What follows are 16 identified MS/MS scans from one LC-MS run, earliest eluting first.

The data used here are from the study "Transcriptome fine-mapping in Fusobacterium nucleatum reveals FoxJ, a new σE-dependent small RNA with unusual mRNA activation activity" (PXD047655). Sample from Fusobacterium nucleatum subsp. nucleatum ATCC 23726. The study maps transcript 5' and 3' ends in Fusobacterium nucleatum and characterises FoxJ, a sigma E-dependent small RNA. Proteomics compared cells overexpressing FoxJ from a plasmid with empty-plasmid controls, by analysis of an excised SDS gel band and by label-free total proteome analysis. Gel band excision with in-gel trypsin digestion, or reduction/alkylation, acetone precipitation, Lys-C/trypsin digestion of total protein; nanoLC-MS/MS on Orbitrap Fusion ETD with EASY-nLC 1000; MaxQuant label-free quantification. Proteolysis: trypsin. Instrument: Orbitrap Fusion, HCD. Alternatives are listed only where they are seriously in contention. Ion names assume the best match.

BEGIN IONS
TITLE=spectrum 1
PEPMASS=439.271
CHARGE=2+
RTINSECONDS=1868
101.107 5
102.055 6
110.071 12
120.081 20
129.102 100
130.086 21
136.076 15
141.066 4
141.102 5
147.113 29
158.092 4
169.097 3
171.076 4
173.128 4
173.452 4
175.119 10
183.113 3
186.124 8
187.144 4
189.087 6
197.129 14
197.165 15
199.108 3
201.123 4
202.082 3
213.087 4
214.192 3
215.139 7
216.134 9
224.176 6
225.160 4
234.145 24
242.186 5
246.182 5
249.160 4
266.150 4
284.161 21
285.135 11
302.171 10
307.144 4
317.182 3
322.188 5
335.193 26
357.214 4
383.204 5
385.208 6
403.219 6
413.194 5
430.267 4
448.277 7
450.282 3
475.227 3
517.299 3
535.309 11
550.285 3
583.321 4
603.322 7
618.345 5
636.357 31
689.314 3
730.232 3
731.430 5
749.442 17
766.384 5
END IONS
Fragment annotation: y1-H2O (129.102), y6 (636.357), y1 (147.113), y3 (335.193), y2 (234.145), y1-NH3 (130.086), internal LTS-H2O (284.161), y7 (749.442), y5 (535.309), internal LTS (302.171), y2-H2O (216.134), y4 (448.277), internal TSLT (403.219), b2-H2O (224.176), a1 (101.107), b7 (731.430), b2 (242.186), y6-H2O (618.345), b2-NH3 (225.160), b4 (430.267), b7-H2O++ (357.214), y5-H2O (517.299), y3-H2O (317.182), a2 (214.192)
Peptide call: KLTSLTSK (confidence 0.99)
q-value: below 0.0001
Protein match: MORN repeat protein (HMPREF0397_1172, D5RD87)
Position in protein: 40-47
Residues whose order the peaks leave open: none

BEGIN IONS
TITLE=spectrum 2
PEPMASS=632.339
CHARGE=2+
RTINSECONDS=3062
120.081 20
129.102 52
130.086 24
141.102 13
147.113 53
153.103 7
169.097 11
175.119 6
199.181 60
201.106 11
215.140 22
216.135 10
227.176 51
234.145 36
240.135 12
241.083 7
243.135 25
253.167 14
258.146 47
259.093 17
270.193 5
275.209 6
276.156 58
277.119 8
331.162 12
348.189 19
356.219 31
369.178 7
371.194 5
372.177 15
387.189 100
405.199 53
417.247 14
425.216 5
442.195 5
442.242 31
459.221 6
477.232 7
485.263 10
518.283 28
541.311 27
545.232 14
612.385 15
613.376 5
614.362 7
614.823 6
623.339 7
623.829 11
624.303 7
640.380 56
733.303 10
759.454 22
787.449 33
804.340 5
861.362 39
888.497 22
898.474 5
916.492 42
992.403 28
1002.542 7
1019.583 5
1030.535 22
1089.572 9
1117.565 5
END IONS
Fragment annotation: b6 (640.380), y1 (147.113), y1-H2O (129.102), b8 (916.492), y2 (234.145), b7 (787.449), b4 (442.242), b5 (541.311), y1-NH3 (130.086), a7 (759.454), a8 (888.497), b9 (1030.535), immonium F (120.081), y3 (348.189), a6 (612.385), b2-NH3 (253.167), y3-NH3 (331.162), parent-NH3++ (623.829), y2-H2O (216.135), a10 (1089.572), parent-H2O++ (623.339), a9 (1002.542), y4 (477.232), y5 (624.303), y4-H2O (459.221), b2 (270.193), b8-H2O (898.474), b10 (1117.565), internal GDVV (371.194), b4-NH3 (425.216)
Peptide call: LRGDVVFENSK (confidence 0.99)
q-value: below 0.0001
Protein match: Glutamate--tRNA ligase (gltX, Q8RDZ8)
Position in protein: 175-185
Residues whose order the peaks leave open: L1-R2, G3-D4

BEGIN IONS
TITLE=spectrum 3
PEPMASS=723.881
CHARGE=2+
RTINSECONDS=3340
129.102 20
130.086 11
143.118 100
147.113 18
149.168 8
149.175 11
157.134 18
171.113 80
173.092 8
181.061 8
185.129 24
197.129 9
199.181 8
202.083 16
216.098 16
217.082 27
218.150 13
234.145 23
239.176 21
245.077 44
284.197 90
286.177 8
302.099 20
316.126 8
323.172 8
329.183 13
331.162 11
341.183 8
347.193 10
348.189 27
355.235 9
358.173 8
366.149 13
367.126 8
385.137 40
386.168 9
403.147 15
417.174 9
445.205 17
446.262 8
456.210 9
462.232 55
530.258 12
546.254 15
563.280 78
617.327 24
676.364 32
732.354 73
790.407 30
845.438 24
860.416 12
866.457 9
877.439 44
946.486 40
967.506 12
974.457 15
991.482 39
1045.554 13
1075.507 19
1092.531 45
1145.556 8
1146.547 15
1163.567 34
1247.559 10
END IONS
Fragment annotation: a2 (143.118), b3 (284.197), b2 (171.113), y5 (563.280), y4 (462.232), y10 (1092.531), y8 (877.439), y9 (991.482), y11 (1163.567), y6 (676.364), y7 (790.407), y3 (348.189), internal LA (185.129), y2 (234.145), y1-H2O (129.102), y10-NH3 (1075.507), internal LA-CO (157.134), y1 (147.113), y4-NH3 (445.205), internal NS (202.083), internal TN (216.098), y9-NH3 (974.457), y11-NH3 (1146.547), y5-NH3 (546.254), internal NLT (329.183), y8-NH3 (860.416), y3-NH3 (331.162), y1-NH3 (130.086), internal TNSN (417.174), b4 (355.235), internal LAT (286.177), internal NSN (316.126), y11-H2O (1145.556), internal AT (173.092)
Peptide call: GILATNSNLTNNSK (confidence 0.99)
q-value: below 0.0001
Protein match: Outer membrane autotransporter barrel domain protein (HMPREF0397_0489, D5RBA4)
Position in protein: 2783-2796
Residues whose order the peaks leave open: G1-I2

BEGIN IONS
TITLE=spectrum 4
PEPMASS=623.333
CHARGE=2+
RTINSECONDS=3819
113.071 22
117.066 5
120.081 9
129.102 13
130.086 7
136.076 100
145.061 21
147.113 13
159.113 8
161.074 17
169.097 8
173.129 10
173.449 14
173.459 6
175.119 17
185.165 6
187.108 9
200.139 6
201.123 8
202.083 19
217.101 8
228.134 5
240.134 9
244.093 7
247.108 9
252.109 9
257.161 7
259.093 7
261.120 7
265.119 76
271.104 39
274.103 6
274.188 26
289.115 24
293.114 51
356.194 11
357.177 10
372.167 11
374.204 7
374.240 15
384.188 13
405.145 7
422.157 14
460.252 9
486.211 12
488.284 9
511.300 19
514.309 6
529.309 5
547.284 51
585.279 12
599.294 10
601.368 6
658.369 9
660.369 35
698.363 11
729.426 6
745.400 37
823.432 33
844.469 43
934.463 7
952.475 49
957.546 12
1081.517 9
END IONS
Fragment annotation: y7 (844.469), b4-H2O (271.104), y6 (745.400), b4 (289.115), b2 (145.061), y4 (511.300), b3 (202.083), y3 (374.240), y1 (147.113), b5-H2O (384.188), y1-H2O (129.102), internal SFHN (486.211), y8 (957.546), internal SFH (372.167), immonium F (120.081), y5 (658.369), y1-NH3 (130.086), a4 (261.120), a2 (117.066)
Peptide call: SGGSIVSFHNLK (confidence 0.99)
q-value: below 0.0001
Protein match: Uncharacterized protein (HMPREF0397_0705, D5RBX0)
Position in protein: 150-161
Residues whose order the peaks leave open: S1-G2, N10-L11
Looks chimeric with: YEEYLSGEVR, charge 2, m/z 622.79; its peaks: y1 (175.119), y2 (274.188), b2 (293.114), b3 (422.157), y4 (460.252), y5 (547.284), y6 (660.369), y7 (823.432), y8 (952.475), y9 (1081.517)

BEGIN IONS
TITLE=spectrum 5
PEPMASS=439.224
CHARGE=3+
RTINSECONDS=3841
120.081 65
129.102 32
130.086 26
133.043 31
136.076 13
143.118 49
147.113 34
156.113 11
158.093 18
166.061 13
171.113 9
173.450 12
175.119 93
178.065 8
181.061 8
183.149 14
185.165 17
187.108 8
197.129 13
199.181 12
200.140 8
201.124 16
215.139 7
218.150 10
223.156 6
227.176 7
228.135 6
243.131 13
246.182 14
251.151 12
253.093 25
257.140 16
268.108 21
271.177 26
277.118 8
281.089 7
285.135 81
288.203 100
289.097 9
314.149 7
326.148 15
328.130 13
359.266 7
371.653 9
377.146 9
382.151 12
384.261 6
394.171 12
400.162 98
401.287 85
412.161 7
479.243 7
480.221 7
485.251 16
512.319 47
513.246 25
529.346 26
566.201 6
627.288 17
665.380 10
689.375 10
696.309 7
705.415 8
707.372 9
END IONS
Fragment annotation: y2 (288.203), b3 (400.162), y1 (175.119), y3 (401.287), b2 (285.135), immonium F (120.081), y4-NH3 (512.319), immonium C(cam) (133.043), y2-NH3 (271.177), y4 (529.346), internal HD (253.093), b4 (513.246), y1-NH3 (158.093), b5 (627.288), a2 (257.140), a4 (485.251), b3-H2O (382.151), internal IL-CO (199.181), y5 (689.375), internal C(cam)Q (289.097), internal IN-CO (200.140), b5++ (314.149), internal IL (227.176), internal HDIN (480.221), internal IN (228.135), y3-NH3 (384.261)
Peptide call: FHDINC(cam)QILR (confidence 0.99)
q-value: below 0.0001
Protein match: YheO-like protein (HMPREF0397_1801, D5RF16)
Position in protein: 113-122
Residues whose order the peaks leave open: F1-H2

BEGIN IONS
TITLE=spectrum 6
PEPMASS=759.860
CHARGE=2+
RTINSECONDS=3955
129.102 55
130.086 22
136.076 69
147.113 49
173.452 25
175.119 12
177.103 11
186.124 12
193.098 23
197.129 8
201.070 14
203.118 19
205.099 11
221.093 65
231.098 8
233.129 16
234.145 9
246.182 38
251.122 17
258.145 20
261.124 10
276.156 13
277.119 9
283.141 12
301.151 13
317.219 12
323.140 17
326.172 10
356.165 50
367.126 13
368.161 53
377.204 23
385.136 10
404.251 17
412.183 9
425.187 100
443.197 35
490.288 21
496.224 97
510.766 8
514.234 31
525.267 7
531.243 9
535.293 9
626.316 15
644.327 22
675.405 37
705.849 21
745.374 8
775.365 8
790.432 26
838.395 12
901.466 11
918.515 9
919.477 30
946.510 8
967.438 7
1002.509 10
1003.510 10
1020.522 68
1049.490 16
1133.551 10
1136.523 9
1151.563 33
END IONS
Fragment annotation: immonium Y (136.076), y9 (1020.522), b2 (221.093), y1-H2O (129.102), b3 (368.161), y1 (147.113), y6 (675.405), y10 (1151.563), y8 (919.477), y7 (790.432), a2 (193.098), y3 (377.204), y1-NH3 (130.086), y4 (490.288), y2-H2O (258.145), y2 (276.156), internal DGK (301.151), internal GK (186.124), y8-H2O (901.466), internal GF (205.099), internal GF-CO (177.103), y9-H2O isotope (1003.510), y9-H2O (1002.509), y10-H2O (1133.551), y9++ (510.766), internal TE (231.098)
Peptide call: YGFMTEDGKLTEK (confidence 0.99)
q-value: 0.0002
Protein match: Ethanolamine ammonia-lyase large subunit (eutB, D5RF38)
Position in protein: 410-422
Residues whose order the peaks leave open: Y1-G2, G8-K9

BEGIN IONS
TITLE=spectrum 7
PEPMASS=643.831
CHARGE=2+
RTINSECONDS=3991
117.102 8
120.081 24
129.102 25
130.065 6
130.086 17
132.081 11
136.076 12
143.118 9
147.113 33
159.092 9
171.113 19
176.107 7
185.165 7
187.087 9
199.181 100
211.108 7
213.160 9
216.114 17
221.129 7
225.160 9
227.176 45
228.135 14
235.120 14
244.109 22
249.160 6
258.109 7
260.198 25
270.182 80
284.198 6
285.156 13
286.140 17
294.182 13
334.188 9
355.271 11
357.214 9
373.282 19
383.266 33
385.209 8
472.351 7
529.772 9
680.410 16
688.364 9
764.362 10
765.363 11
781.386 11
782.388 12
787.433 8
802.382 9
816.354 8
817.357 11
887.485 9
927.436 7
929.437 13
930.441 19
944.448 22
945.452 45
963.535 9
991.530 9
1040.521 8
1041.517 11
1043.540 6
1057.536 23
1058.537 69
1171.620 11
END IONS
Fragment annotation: y1 (147.113), y1-H2O (129.102), b2 (244.109), y1-NH3 (130.086), a2 (216.114), y6 (680.410), immonium Y (136.076), immonium W (159.092), y9 (1043.540)
Peptide call: GWAYEPHVISK (confidence 0.90)
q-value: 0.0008
Protein match: Penicillin-binding protein 2 (mrdA, D5RD59)
Position in protein: 472-482
Residues whose order the peaks leave open: G1-W2, A3-E5, P6-S10

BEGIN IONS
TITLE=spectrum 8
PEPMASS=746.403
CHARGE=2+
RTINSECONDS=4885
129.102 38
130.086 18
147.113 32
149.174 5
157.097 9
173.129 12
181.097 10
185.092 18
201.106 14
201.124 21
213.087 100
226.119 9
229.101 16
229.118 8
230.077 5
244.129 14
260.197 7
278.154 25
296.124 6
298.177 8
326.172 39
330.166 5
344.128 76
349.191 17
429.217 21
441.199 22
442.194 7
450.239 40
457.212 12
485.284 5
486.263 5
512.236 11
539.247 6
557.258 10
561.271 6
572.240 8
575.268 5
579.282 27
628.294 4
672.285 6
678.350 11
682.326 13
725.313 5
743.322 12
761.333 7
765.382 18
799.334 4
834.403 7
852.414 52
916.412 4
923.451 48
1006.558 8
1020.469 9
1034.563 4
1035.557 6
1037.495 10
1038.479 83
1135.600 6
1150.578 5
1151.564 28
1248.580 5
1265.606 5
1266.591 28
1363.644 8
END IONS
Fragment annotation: a2 (129.102), y1 (147.113), y1-NH3 (130.086), b3 (244.129), b2 (157.097), b3-H2O (226.119), y8 (1006.558), y2 (260.197), y9 (1135.600)
Peptide call: GVSLEFNKDELIK (confidence 0.90)
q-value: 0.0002
Protein match: site-specific DNA-methyltransferase (adenine-specific) (HMPREF0397_1331, D5RDP6)
Position in protein: 952-964
Residues whose order the peaks leave open: G1-V2, F6-L11

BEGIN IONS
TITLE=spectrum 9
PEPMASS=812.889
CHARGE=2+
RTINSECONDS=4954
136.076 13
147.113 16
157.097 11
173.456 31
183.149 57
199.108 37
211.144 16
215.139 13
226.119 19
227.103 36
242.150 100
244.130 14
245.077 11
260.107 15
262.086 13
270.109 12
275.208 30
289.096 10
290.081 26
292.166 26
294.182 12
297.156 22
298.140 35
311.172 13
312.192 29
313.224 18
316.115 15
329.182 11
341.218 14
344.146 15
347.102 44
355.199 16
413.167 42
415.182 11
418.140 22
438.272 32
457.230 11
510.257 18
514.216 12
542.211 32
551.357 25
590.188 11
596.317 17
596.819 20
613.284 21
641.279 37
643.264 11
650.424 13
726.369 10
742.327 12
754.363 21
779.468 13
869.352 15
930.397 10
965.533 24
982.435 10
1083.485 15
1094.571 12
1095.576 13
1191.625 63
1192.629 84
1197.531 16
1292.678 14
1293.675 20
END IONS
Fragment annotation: b4-H2O (297.156), b3-H2O (226.119), y4 (510.257), y10 (1197.531), y1 (147.113), y7 (869.352), y9 (1083.485), b3 (244.130), immonium Y (136.076), b2 (157.097), y3-H2O (329.182), y8 (982.435)
Peptide call: GVSALNTIEDDYAEK (confidence 0.90)
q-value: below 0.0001
Protein match: DNA gyrase subunit A (gyrA, D5RE79)
Position in protein: 527-541
Residues whose order the peaks leave open: G1-V2, A4-L5, E9-D11, Y12-E14

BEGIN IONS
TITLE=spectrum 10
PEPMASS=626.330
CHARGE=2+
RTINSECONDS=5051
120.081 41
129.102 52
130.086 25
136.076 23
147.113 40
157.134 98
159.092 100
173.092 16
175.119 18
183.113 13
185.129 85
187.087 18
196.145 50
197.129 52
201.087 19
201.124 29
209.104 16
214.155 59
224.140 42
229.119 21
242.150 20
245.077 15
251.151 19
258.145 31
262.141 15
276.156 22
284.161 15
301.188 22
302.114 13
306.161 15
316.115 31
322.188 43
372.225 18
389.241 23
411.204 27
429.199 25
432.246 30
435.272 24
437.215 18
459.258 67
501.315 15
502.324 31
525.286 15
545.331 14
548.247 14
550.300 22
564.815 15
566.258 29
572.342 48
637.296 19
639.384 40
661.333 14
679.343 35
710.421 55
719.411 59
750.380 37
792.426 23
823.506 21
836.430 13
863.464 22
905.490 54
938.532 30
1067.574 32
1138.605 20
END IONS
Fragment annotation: y1-H2O (129.102), y1 (147.113), y4 (432.246), a2 (201.124), y1-NH3 (130.086), immonium Y (136.076), b2 (229.119), y2 (262.141), y5 (545.331)
Peptide call: IDSDYLIGIDK (confidence 0.90)
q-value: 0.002
Protein match: Aldose 1-epimerase (HMPREF0397_1970, D5RFI5)
Position in protein: 192-202
Residues whose order the peaks leave open: I1-D2, S3-L6, G8-I9
Looks chimeric with: LAEDIAHLIEK, charge 2, m/z 626.35; its peaks: b2 (185.129), y2 (276.156), y3 (389.241), b4 (429.199), y4 (502.324), y5 (639.384), y6 (710.421), b7 (750.380), y7 (823.506), b8 (863.464), y8 (938.532), y9 (1067.574)

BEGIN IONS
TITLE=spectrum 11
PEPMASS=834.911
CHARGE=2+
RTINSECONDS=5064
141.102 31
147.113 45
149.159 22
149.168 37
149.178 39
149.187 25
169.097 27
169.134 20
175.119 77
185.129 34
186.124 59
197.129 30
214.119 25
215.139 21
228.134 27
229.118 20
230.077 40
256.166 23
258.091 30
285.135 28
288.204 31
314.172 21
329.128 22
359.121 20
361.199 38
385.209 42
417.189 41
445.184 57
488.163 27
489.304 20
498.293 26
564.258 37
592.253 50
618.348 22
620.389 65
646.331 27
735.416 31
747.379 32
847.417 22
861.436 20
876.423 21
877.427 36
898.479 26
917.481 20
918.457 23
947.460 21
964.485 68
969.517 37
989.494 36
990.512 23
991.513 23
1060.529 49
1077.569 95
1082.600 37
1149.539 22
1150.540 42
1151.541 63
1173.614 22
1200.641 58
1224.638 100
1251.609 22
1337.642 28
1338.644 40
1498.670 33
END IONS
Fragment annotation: y10 (1224.638), y9 (1077.569), y1 (175.119), y8 (964.485), b4 (445.184), b5 (592.253), a4 (417.189), a5 (564.258), y2 (288.204), y8-NH3 (947.460)
Peptide call: SGYHFIQNGTFELR (confidence 0.90)
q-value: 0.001
Protein match: Autotransporter beta-domain protein (HMPREF0397_0488, D5RBA3)
Position in protein: 519-532
Residues whose order the peaks leave open: S1-H4, Q7-E12

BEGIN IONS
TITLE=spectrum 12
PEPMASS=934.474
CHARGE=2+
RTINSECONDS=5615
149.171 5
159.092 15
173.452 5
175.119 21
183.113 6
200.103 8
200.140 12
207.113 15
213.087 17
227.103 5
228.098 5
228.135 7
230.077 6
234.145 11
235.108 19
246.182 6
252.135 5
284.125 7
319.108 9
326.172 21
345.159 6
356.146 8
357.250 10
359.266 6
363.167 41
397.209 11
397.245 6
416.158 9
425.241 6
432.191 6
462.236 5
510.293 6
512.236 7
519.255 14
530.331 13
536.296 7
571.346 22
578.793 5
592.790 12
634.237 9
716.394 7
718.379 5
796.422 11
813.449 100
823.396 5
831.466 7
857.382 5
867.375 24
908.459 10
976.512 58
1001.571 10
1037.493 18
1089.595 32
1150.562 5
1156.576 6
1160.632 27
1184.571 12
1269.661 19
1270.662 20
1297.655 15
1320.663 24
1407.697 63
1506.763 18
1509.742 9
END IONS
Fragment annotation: b7-H2O (813.449), y7 (867.375), b2 (200.140), internal GLPE (397.209), y2 (234.145), b9 (1001.571), internal PEEYD (634.237), internal PEE (356.146), y4 (512.236), b7 (831.466), b2-NH3 (183.113), y10 (1150.562), b6 (718.379)
Peptide call: KAFEEILGLPEEYDSK (confidence 0.90)
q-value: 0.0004
Protein match: Nitroreductase family protein (HMPREF0397_0979, D5RCP4)
Position in protein: 130-145
Residues whose order the peaks leave open: K1-A2, F3-I6, G8-L9, P10-E12, Y13-D14, S15-K16

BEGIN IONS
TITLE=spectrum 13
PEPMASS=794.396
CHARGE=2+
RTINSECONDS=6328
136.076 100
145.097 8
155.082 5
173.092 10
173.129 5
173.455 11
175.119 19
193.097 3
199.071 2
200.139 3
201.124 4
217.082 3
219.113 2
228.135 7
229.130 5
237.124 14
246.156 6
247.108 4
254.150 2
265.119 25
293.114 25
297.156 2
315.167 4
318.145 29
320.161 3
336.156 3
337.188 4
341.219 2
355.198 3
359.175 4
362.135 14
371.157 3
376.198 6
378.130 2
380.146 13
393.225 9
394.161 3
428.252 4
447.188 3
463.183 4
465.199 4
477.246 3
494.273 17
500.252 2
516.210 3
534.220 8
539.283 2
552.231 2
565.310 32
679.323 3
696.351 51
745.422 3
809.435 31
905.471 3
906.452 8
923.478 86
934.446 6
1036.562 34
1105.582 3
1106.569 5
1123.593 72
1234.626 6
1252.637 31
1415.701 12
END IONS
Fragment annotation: immonium Y (136.076), y8 (923.478), y10 (1123.593), y6 (696.351), y9 (1036.562), y5 (565.310), y11 (1252.637), y7 (809.435), b3-H2O (318.145), internal YE (293.114), internal TY (265.119), y1 (175.119), y4 (494.273), internal TY-CO (237.124), internal YES-H2O (362.135), internal YES (380.146), y12 (1415.701), b2 (173.092), y3 (393.225), a2 (145.097), y8-NH3 (906.452), b5-H2O (534.220), internal IN (228.135), y11-H2O (1234.626), y2 (246.156), y3-NH3 (376.198), b2-H2O (155.082), y10-NH3 (1106.569), y2-NH3 (229.130), internal SI-CO (173.129), internal NLM (359.175), internal SIN (315.167), internal SINL (428.252), internal SI (201.124), internal TY-H2O (247.108), b4 (465.199), b4-H2O (447.188), internal TYE (394.161), y10-H2O (1105.582), b3 (336.156), internal ATF (320.161), y6-NH3 (679.323), internal ES (217.082), y4-NH3 (477.246), y8-H2O (905.471), internal IN-CO (200.139), internal ES-H2O (199.071), internal SIN-H2O (297.156), internal INL (341.219), b5 (552.231), internal FA (219.113)
Peptide call: ATYESINLMATFAR (confidence 0.99)
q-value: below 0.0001
Protein match: Riboflavin biosynthesis protein RibBA (ribA, D5RAX5)
Position in protein: 39-52
Residues whose order the peaks leave open: A1-T2

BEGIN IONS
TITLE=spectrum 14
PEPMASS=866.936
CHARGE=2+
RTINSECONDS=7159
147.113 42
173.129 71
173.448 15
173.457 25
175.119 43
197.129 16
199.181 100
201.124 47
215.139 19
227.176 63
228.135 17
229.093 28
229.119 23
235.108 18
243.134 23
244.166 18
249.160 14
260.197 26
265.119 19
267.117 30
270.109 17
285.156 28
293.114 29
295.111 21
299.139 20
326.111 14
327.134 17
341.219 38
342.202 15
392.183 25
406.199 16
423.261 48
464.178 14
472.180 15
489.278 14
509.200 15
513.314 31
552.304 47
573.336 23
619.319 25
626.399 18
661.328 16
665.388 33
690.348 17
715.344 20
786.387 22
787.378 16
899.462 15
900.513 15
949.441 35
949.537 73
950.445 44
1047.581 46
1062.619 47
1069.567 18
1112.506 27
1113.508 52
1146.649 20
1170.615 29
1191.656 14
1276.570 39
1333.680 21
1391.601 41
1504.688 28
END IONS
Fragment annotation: y9 (1047.581), y1 (175.119), a2 (267.117), y5 (573.336), b2 (295.111), y10 (1146.649), y8 (900.513)
Peptide call: MYYEVFLVDEGVLR (confidence 0.90)
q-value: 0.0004
Protein match: Alpha-2-macroglobulin family protein (HMPREF0397_0223, D5RAI8)
Position in protein: 863-876
Residues whose order the peaks leave open: M1-Y2, Y3-E4, L7-D9, E10-L13
Looks chimeric with: SLNNNEIGNIIEYLK, charge 2, m/z 867.46; its peaks: y1 (147.113), b2 (201.124), y2 (260.197), y3 (423.261), y4 (552.304), y5 (665.388), y8 (949.537), y9 (1062.619), y10 (1191.656)

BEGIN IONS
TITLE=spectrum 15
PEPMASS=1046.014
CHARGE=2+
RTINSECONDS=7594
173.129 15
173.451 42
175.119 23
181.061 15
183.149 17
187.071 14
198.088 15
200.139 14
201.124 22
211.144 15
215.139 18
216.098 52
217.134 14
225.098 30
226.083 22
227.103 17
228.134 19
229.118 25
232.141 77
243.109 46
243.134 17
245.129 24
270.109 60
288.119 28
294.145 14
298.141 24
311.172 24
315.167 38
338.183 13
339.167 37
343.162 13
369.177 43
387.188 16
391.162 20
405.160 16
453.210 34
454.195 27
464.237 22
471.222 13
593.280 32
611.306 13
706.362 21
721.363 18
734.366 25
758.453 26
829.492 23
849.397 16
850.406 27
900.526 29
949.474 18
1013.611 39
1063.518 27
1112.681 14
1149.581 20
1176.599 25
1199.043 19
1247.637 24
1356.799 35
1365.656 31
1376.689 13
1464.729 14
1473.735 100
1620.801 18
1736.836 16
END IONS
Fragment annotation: y13 (1473.735), y2 (232.141), b2 (243.109), b3-NH3 (339.167), b4-H2O (453.210), b2-H2O (225.098), b4-NH3 (454.195), y7 (850.406), y9 (1063.518), y10 (1176.599), internal PEA (298.141), y11 (1247.637), y1 (175.119), b2-NH3 (226.083), internal ENF (391.162), y8 (949.474), y14 (1620.801), y6 (721.363), b4 (471.222), y12 (1376.689), b3-H2O (338.183), internal NID (343.162)
Peptide call: QNIDFPEALNVENFLDGR (confidence 0.99)
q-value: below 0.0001
Residues whose order the peaks leave open: Q1-N2, I3-D4, N13-D16

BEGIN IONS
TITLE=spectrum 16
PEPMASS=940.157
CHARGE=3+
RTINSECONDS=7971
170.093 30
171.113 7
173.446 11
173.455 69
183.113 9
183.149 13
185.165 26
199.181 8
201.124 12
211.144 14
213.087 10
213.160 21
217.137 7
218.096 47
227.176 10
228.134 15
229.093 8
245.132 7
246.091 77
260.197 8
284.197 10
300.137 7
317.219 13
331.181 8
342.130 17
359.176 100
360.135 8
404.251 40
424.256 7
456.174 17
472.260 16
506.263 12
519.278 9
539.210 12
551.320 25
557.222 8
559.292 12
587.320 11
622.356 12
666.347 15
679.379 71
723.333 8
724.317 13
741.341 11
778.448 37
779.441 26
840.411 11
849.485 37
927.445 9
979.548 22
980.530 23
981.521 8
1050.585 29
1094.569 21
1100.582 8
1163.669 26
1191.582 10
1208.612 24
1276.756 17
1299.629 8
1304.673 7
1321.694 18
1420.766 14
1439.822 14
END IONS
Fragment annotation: b3 (359.176), b2 (246.091), y7 (679.379), a2 (218.096), y4 (404.251), y9 (849.485), y8 (778.448), y5 (551.320), y12 (1208.612), y10 (980.530), y11 (1094.569), y13 (1321.694), internal PDEN (456.174), internal PDE (342.130), b4 (472.260), internal LN (228.134), y14 (1420.766), y3 (317.219), internal LS (201.124), y6 (622.356), b5 (559.292), y12-NH3 (1191.582), internal IL (227.176), internal PD (213.087), internal LS-H2O (183.113), internal PDENT (557.222), a3 (331.181), y2 (260.197), internal NNM (360.135), b12 (1299.629), internal IL-CO (199.181), internal NN (229.093), internal MI (245.132), y13-NH3 (1304.673), internal AV (171.113), internal MI-CO (217.137)
Peptide call: NMILSPDENTLAVVLNNMAVGAFSGIK (confidence 0.99)
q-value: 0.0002
Protein match: WD domain, G-beta repeat protein (HMPREF0397_0604, D5RBL9)
Position in protein: 608-634
Residues whose order the peaks leave open: N1-M2, P6-A12, I26-K27
Looks chimeric with: IVAGTYIIASILFDGSIK, charge 2, m/z 941.04; its peaks: b2 (213.160), b3 (284.197), y5 (519.278), y6 (666.347), y9 (979.548), y10 (1050.585), y11 (1163.669), y12 (1276.756), y13 (1439.822)